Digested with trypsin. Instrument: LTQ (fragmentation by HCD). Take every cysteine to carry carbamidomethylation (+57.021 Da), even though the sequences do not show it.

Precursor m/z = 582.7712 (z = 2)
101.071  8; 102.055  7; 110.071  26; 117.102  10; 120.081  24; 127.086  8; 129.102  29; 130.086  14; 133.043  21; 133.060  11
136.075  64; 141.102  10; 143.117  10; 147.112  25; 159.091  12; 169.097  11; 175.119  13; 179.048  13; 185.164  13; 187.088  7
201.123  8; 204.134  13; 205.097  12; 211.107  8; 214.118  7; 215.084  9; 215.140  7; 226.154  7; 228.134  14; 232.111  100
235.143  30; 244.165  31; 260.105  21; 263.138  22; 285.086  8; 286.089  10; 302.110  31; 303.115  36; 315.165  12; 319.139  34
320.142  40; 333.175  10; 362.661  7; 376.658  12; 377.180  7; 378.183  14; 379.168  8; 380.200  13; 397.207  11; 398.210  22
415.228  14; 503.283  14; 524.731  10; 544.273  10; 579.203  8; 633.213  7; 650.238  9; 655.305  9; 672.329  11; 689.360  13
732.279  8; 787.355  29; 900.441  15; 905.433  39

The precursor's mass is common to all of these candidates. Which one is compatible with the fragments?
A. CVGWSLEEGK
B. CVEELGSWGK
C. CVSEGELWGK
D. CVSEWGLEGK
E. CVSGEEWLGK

Chosen: D (CVSEWGLEGK).

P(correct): 99%
Identified fragments: 147.112: y1 | 204.134: y2 | 333.175: y3 | 503.283: y5 | 689.360: y6 | 905.433: y8 | 260.105: b2 | 129.102: y1-H2O | 130.086: y1-NH3 | 315.165: y3-H2O | 672.329: y6-NH3 | 133.043: a1 | 232.111: a2 | 319.139: a3 | 102.055: immonium E | 159.091: immonium W